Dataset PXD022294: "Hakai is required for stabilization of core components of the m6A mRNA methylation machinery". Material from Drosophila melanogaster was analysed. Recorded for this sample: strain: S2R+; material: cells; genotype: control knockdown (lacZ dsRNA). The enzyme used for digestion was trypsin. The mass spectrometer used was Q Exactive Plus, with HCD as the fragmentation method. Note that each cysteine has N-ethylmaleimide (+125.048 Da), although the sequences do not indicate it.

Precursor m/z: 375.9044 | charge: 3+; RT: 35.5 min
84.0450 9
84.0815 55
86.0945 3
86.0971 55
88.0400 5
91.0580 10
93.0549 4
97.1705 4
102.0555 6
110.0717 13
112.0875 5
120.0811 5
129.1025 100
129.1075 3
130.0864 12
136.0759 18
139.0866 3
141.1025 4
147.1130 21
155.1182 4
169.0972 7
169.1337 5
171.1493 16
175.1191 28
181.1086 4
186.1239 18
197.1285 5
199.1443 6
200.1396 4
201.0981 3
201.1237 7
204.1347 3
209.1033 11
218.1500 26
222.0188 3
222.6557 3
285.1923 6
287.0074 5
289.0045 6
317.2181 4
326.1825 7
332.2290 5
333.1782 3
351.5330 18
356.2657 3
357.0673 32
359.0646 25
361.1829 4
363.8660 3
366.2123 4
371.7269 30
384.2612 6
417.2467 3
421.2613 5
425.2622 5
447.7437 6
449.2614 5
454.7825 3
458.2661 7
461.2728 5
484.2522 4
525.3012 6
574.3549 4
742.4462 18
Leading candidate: GKVVPAIKDAK
P(correct): 0.99
PTMs: none; Formula: C51H92N14O14; Monoisotopic mass: 1124.6917 Da; Explained intensity: 55%; Bonds covered: 8 of 10; Measured neutral mass: 1124.691 Da
Ion assignments: 84.0815 (imm(K-17)) | 86.0971 (imm(L/I)) | 88.0400 (imm(D)) | 129.1025 (y1-18) | 130.0864 (y1-17) | 147.1130 (y1) | 169.0972 (b2-17) | 186.1239 (b2) | 200.1396 (y2-18) | 201.1237 (y2-17) | 218.1500 (y2) | 285.1923 (b3) | 333.1782 (y3) | 356.2657 (a4) | 371.7269 (y7^2+) | 384.2612 (b4) | 421.2613 (y8^2+) | 454.7825 (b9^2+) | 461.2728 (y4) | 525.3012 (internal-PAIKD) | 574.3549 (y5) | 742.4462 (y7)